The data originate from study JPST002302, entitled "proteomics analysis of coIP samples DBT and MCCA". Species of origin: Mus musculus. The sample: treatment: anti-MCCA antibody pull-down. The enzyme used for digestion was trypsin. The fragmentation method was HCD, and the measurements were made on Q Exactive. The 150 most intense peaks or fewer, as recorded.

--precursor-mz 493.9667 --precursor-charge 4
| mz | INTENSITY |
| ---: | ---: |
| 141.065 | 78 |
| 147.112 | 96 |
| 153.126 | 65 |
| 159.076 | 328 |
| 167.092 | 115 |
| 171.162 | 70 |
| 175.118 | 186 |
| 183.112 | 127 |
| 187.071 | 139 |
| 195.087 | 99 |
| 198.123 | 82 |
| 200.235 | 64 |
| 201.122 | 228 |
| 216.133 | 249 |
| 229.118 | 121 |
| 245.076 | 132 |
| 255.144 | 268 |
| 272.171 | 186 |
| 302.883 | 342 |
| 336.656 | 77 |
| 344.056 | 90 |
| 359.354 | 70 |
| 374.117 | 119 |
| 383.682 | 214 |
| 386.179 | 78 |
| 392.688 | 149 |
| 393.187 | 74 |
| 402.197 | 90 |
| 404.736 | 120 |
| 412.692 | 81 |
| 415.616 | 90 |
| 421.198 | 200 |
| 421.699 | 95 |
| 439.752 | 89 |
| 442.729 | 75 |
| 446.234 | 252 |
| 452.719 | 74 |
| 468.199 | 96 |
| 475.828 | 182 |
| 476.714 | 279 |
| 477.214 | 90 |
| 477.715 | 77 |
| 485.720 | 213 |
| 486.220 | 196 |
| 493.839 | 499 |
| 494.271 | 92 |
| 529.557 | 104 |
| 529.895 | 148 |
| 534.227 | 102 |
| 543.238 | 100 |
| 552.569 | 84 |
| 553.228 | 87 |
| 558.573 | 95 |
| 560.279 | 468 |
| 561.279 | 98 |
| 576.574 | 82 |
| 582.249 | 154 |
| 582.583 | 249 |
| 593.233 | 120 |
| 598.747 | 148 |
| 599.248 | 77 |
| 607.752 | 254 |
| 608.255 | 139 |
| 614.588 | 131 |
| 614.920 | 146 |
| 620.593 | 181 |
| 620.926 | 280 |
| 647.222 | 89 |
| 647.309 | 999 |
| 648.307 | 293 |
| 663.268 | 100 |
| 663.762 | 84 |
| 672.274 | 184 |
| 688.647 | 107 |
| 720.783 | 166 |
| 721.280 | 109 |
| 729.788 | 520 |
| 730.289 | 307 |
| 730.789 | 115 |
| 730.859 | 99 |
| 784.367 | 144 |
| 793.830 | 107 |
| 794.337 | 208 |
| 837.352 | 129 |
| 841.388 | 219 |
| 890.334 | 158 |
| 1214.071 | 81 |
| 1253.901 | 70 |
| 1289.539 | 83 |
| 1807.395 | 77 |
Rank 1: IDASKN(+0.98)EEDEGHSNSSPR, probability 0.98
Theoretical neutral mass: 1971.8406 Da
Explained intensity: 71%
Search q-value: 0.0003
Protein match: Heterogeneous nuclear ribonucleoprotein D0 (Hnrnpd, Q60668)
Protein's organism: Mus musculus
Observed mass: 1971.838 Da
Peak assignments:
int(AS-H2O): 141.065
int(AS): 159.076
int(GH-CO): 167.092
y1: 175.118
int(DA): 187.071
int(GH): 195.087
int(SK-H2O): 198.123
a2: 201.122
int(SK): 216.133
b2: 229.118
int(N(+0.98)E): 245.076
y2-NH3: 255.144
y2: 272.171
int(N(+0.98)EE): 374.117
y7-H2O++: 383.682
y7++: 392.688
y7++ 13C: 393.187
int(DASK): 402.197
y8++: 421.198
y8++ 13C: 421.699
y4: 446.234
y9-H2O++: 476.714
y9-H2O++ 13C: 477.214
y9-H2O++ 13C2: 477.715
y9++: 485.720
y9++ 13C: 486.220
y14+++: 529.557
y14+++ 13C: 529.895
y10-H2O++: 534.227
y10++: 543.238
y15+++: 558.573
y5: 560.279
y5 13C: 561.279
y16+++: 582.249
y16+++ 13C: 582.583
y11-H2O++: 598.747
y11-H2O++ 13C: 599.248
y11++: 607.752
y11++ 13C: 608.255
y17+++: 620.593
y17+++ 13C: 620.926
y6: 647.309
y6 13C: 648.307
y12-H2O++: 663.268
y12++: 672.274
y13-H2O++: 720.783
y13-H2O++ 13C: 721.280
y13++: 729.788
y13++ 13C: 730.289
y13++ 13C2: 730.789
y7: 784.367
y14++: 793.830
y15++: 837.352
y8: 841.388